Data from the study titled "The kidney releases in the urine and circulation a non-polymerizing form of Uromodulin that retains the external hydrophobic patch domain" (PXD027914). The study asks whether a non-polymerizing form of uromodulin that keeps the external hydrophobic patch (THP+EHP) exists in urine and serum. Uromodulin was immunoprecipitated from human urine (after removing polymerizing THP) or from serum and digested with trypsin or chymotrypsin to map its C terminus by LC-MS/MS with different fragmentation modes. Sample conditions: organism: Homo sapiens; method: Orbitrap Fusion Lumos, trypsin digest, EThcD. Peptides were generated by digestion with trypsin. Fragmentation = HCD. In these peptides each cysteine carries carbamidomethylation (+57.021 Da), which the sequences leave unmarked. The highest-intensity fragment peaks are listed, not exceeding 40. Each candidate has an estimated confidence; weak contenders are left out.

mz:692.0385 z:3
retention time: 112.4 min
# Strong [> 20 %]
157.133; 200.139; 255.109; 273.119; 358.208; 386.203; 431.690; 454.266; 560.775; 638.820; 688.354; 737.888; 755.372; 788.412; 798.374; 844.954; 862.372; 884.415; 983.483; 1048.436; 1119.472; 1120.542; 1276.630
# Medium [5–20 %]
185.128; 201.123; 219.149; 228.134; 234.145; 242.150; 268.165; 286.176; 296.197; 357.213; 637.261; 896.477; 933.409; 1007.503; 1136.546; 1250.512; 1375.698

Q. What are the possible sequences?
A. GTNLITVVGVHVEPFGGYSK 99%

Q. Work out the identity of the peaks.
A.
int NL-28 200.139
int TV 201.123
int NL 228.134
y2 234.145
b3-18 255.109
b3 273.119
int TVVG 357.213
a4 358.208
b4 386.203
y10^2 560.775
y12^2 638.820
y13^2 688.354
y14^2 737.888
y7 755.372
y15^2 788.412
y16^2 844.954
y8 884.415
y9 983.483
y10 1120.542
y12 1276.630
y13 1375.698

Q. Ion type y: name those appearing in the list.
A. y2, y7, y8, y9, y10, y12, y13, y14, y15 and y16.

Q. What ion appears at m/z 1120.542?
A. m/z 1120.542: y10, the last 10 residues (HVEPFGGYSK), charge 1+.

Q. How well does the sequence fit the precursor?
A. Expected m/z 692.0371; deviation +2.0 ppm.